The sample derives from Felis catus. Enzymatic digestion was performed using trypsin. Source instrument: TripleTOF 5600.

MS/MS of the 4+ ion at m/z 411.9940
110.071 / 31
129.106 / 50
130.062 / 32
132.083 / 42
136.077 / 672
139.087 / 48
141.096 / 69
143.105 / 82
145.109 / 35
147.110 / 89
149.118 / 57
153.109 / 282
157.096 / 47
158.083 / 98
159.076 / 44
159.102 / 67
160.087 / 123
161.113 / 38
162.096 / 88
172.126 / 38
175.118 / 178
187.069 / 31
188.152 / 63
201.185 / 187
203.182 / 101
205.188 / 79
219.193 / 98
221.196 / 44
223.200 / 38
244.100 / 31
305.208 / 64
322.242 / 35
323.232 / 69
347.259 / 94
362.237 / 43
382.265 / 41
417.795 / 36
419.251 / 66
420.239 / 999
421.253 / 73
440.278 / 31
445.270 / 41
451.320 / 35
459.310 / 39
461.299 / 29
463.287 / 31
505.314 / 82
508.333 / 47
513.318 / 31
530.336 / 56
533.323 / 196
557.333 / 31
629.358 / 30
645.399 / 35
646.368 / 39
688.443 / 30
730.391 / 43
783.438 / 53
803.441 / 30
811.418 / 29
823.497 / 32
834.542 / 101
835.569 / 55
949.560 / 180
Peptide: (itraq8)-DLYDAGVK(itraq8)R [very high, 99%]
Modifications: an iTRAQ 8-plex tag on the N-terminus and an iTRAQ 8-plex tag on K8; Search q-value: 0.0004; Source protein: Annexin (ANXA2, A0ABI8A2I2); Residues: 225-233; Protein's organism: Felis catus; Precursor neutral mass: 1643.947 Da; Order not fixed by the main ion series: G6-K8
Annotation:
mz,ion
136.077,Y immonium
157.096,int. GV
175.118,y1
382.265,y4^2
420.239,b1
533.323,b2
811.418,b4
834.542,y5
949.560,y6